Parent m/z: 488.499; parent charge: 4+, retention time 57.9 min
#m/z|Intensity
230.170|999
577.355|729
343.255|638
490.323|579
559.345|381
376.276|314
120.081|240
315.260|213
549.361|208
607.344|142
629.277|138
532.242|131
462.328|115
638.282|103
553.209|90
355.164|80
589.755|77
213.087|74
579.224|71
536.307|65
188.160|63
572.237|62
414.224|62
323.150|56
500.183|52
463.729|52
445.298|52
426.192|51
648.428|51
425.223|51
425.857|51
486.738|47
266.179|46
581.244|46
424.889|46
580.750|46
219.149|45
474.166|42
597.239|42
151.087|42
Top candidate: (+229.16)-LFSVPDFVGDAC(+57.02)K(+229.16) and a calcium ion in place of two protons (+37.947 Da), position not fixed by the fragments
Posterior probability: 0.90
Species: Mus musculus
Peak identities: 376.276 (y1 +K(+229.16)), 536.307 (y2 +C(+57.02)), 607.344 (y3 +A), 532.242 (y7²⁺), 589.755 (y8²⁺ +D), 638.282 (y9²⁺ +P), 343.255 (b1 +(+229.16)-L), 490.323 (b2 +F), 577.355 (b3 +S), 580.750 (y8-H2O²⁺), 581.244 (y8-NH3²⁺), 629.277 (y9-H2O²⁺), 559.345 (b3-H2O), 315.260 (a1), 462.328 (a2), 549.361 (a3), 213.087 (int PD), 120.081 (F immonium), 230.170 (tag ion)

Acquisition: The sample was obtained from Mus musculus. The sample: strain: C57BL/6 background; material: tibialis anterior muscle; health: mixed: healthy and Duchenne muscular dystrophy models; multiplexed genotypes: wild type, mdx, mdx52 (3 mice each); fraction: IEF fraction 27. Proteins were subjected to digestion with trypsin. Measured on Q Exactive (HCD).